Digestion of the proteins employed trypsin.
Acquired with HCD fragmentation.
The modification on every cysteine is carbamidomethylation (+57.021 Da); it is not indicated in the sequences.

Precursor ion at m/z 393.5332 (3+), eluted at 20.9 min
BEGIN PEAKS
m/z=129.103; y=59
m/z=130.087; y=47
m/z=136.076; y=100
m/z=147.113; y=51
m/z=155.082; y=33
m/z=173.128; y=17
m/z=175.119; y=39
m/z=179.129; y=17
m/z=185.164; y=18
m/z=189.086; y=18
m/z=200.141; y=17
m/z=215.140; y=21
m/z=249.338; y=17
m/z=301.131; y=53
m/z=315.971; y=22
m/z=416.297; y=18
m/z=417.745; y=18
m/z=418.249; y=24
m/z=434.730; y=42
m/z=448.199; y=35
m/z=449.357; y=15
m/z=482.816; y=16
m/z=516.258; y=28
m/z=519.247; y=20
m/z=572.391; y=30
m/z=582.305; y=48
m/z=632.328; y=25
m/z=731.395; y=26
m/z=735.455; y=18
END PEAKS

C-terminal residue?
K, that is, lysine.

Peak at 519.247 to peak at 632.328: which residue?
The residue matching the gap of 113.081 is leucine or isoleucine (L/I), residue mass 113.084.

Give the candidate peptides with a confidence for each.
FYHVLENEK
ID confidence: 0.99
Other contenders: -

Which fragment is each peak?
129.103 = y1-H2O | 130.087 = y1-NH3 | 136.076 = Imm-Y | 147.113 = y1 | 301.131 = int. YH | 434.730 = y7 2+ | 448.199 = b3 | 516.258 = y8 2+ | 519.247 = y4 | 632.328 = y5 | 731.395 = y6

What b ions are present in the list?
b3.

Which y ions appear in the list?
y1, y4, y5, y6, y7 and y8.